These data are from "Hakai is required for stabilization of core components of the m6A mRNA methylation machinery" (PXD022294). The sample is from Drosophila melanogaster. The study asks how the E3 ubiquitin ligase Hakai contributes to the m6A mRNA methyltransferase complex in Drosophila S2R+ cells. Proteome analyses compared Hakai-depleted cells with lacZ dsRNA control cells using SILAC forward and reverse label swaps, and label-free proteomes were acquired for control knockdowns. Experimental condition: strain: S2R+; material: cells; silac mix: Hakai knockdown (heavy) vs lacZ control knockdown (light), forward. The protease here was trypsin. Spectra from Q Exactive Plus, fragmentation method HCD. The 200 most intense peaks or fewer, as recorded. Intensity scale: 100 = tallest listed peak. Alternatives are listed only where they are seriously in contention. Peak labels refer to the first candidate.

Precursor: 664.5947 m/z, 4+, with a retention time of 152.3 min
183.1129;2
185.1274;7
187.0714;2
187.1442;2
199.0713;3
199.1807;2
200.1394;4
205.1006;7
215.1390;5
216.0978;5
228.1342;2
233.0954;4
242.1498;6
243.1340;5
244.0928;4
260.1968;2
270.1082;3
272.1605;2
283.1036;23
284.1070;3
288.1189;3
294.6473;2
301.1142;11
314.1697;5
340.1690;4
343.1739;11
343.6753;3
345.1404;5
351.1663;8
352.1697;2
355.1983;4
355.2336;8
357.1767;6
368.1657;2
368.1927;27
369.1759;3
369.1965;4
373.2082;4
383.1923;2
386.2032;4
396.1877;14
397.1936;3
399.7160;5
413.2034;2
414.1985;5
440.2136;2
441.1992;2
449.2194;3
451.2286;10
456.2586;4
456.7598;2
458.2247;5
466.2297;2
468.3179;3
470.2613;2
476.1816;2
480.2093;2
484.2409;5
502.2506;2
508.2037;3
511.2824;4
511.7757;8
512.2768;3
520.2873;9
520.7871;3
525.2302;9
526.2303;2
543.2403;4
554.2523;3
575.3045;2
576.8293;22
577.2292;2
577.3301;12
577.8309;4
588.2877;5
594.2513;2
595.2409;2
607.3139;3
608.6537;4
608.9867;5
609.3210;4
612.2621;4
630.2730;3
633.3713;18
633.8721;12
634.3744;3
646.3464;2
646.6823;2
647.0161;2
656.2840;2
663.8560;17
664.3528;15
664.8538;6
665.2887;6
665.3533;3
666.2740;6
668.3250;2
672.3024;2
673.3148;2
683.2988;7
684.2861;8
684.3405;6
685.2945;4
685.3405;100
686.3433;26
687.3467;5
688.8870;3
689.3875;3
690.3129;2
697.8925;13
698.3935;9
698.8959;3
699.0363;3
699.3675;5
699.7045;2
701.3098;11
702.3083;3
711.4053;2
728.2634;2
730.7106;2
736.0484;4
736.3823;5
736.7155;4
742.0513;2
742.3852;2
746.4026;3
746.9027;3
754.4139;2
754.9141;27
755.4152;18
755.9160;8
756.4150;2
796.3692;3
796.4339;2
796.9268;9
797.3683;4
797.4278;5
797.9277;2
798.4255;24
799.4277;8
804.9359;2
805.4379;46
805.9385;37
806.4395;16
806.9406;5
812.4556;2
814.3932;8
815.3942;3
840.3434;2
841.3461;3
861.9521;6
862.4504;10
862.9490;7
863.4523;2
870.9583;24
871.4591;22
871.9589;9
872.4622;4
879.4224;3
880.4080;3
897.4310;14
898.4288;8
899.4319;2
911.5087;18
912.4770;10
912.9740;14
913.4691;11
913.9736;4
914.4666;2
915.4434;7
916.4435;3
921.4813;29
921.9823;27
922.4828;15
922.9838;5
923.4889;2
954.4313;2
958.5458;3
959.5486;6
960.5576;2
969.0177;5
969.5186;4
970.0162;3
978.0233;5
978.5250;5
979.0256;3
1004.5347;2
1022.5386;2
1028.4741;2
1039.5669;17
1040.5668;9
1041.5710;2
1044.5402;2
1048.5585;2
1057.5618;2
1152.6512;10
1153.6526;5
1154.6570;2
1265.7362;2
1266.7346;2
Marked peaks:
mz,ion
685.3405,y5
805.4379,y13^2+
805.9385,y13^2+ iso1
921.4813,y15^2+
921.9823,y15^2+ iso1
754.9141,y12^2+
686.3433,y5 iso1
798.4255,y6
870.9583,y14^2+
283.1036,b3-H2O
871.4591,y14^2+ iso1
576.8293,y9^2+
755.4152,y12^2+ iso1
911.5087,y7
633.3713,y10^2+
1039.5669,y8
806.4395,y13^2+ iso2
922.4828,y15^2+ iso2
912.9740,y15-NH3^2+
396.1877,b4-H2O
897.4310,b9-H2O
697.8925,y11^2+
577.3301,y9^2+ iso1
633.8721,y10^2+ iso1
913.4691,y15-NH3^2+ iso1
701.3098,b7
301.1142,b3
343.1739,y5^2+
912.4770,y15-H2O^2+
1152.6512,y9
451.2286,y3
862.4504,y14-NH3^2+
871.9589,y14^2+ iso2
1040.5668,y8 iso1
698.3935,y11^2+ iso1
796.9268,y13-NH3^2+
520.2873,y8^2+
525.2302,b5-H2O
684.2861,b7-NH3
511.7757,y8-NH3^2+
799.4277,y6 iso1
755.9160,y12^2+ iso2
814.3932,b8
898.4288,b9-H2O iso1
355.2336,internal LLQ
683.2988,b7-H2O
915.4434,b9
185.1274,y1
862.9490,y14-NH3^2+ iso1
205.1006,internal TM-CO
357.1767,internal NIE
242.1498,internal LQ
861.9521,y14-H2O^2+
1153.6526,y9 iso1
458.2247,internal TNEL
216.0978,internal TN
314.1697,y2
922.9838,y15^2+ iso3
797.4278,y13-NH3^2+ iso1
978.5250,y16^2+ iso1
345.1404,internal TNE
414.1985,b4
215.1390,internal LT
243.1340,internal IE
806.9406,y13^2+ iso3
978.0233,y16^2+
969.0177,y16-H2O^2+
588.2877,y4
687.3467,y5 iso2
399.7160,y6^2+
386.2032,a4
233.0954,internal TM
612.2621,b6-H2O
797.3683,b8-NH3
969.5186,y16-H2O^2+ iso1
577.8309,y9^2+ iso2
456.2586,y7^2+
200.1394,internal NI-CO
913.9736,y15-NH3^2+ iso2
511.2824,y8-H2O^2+
373.2082,internal SALT
543.2403,b5
244.0928,internal NE
685.2945,b7-NH3 iso1
872.4622,y14^2+ iso3
520.7871,y8^2+ iso1
815.3942,b8 iso1
916.4435,b9 iso1
288.1189,internal ESA
746.4026,y12-NH3^2+
512.2768,y8-NH3^2+ iso1
270.1082,internal ESA-H2O
702.3083,b7 iso1
630.2730,b6
634.3744,y10^2+ iso2
688.8870,y11-H2O^2+
468.3179,internal LLQL
284.1070,b3-H2O iso1
343.6753,y5^2+ iso1
698.8959,y11^2+ iso2
970.0162,y16-H2O^2+ iso2
689.3875,y11-H2O^2+ iso1
979.0256,y16^2+ iso2
746.9027,y12-NH3^2+ iso1
397.1936,b4-H2O iso1
294.6473,y4^2+
187.1442,internal LT-CO
1265.7362,y10
899.4319,b9-H2O iso2
1041.5710,y8 iso2
796.4339,y13-H2O^2+
797.9277,y13-NH3^2+ iso2
756.4150,y12^2+ iso3
476.1816,internal MTNE
1004.5347,y17-H2O^2+
863.4523,y14-NH3^2+ iso2
470.2613,internal NELL
228.1342,internal NI
1022.5386,y8-NH3
272.1605,internal SAL
1154.6570,y9 iso2
673.3148,a7
1266.7346,y10 iso1
187.0714,b2
456.7598,y7^2+ iso1
526.2303,b5-H2O iso1
1028.4741,b10-H2O
Candidate: EGNIESALTMTNELLQLLPHHER[+10.0083]
Probability: 99%
Molecular formula: C107[13C]6H185N29[15N]4O38S
Calculated mass: 2654.3362 Da
Precursor mass error: +5.1 ppm
Explained intensity: 81%
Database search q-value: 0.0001
Protein match: procollagen-proline 4-dioxygenase (PH4alphaEFB, Q9VA69)
Residues the ladder does not order: E1-G2